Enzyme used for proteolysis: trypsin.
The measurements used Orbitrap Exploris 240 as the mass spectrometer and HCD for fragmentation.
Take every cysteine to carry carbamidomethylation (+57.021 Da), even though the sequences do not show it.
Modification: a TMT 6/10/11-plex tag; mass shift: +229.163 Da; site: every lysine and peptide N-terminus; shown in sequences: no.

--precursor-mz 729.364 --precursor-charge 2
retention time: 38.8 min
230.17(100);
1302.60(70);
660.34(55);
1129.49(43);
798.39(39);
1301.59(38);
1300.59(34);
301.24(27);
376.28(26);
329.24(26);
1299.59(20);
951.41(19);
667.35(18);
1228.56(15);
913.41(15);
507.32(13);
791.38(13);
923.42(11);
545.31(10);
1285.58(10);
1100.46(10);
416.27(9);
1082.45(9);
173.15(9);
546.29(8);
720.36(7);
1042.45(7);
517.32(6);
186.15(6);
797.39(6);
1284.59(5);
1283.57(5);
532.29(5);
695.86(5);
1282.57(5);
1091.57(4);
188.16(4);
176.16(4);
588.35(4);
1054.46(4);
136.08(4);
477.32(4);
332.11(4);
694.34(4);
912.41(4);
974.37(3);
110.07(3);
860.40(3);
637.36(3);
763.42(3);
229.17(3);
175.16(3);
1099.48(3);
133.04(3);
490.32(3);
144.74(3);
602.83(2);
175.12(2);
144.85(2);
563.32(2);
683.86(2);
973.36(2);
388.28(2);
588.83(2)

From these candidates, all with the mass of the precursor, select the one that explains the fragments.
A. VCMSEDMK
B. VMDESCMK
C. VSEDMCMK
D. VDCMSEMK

Option C: VSEDMCMK. Per candidate, the matched b and y ions number 6 for A, 8 for B, 14 for C and 6 for D.

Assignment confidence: 99%
Annotation: 133.04 (Imm-C(cam)), 230.17 (tag ion), 301.24 (a1), 329.24 (b1), 332.11 (SED internal), 376.28 (y1), 388.28 (a2), 416.27 (b2), 507.32 (y2), 517.32 (a3), 545.31 (b3), 660.34 (b4), 667.35 (y3), 720.36 (p-18^2), 791.38 (b5), 798.39 (y4), 913.41 (y5), 923.42 (a6), 951.41 (b6), 1042.45 (y6), 1054.46 (a7), 1082.45 (b7), 1129.49 (y7)